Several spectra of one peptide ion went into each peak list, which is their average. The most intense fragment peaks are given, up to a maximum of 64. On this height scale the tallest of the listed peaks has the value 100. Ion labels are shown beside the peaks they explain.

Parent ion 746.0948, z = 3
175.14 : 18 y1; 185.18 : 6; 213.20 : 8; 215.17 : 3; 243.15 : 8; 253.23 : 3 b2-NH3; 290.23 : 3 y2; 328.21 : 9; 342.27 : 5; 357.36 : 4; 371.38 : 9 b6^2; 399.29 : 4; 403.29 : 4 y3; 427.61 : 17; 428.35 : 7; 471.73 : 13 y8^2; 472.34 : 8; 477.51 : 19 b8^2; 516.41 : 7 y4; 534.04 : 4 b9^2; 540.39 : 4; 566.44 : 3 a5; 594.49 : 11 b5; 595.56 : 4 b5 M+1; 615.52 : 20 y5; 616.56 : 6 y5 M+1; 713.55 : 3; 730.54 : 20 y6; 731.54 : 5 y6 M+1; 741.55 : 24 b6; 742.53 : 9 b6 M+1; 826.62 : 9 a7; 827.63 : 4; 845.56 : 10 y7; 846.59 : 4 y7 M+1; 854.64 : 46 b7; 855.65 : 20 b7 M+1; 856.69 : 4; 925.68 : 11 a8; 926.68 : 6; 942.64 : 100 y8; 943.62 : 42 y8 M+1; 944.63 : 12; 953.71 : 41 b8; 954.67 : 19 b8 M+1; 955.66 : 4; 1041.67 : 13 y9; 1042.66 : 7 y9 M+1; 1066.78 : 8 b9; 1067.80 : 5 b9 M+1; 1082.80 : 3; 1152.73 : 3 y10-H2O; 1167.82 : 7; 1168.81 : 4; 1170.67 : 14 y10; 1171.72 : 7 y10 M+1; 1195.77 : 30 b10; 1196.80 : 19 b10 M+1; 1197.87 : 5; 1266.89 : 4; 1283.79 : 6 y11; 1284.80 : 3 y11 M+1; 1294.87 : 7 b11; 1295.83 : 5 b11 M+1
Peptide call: IRPNIFIVLEVPDDVLIDR
Probability correct: 99%
Formula: C103H170N26O29 | Intensity explained: 82%

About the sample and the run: The biological material was derived from Zea mays. Fragmentation method: HCD. Fragment tolerance: 0.5 m/z.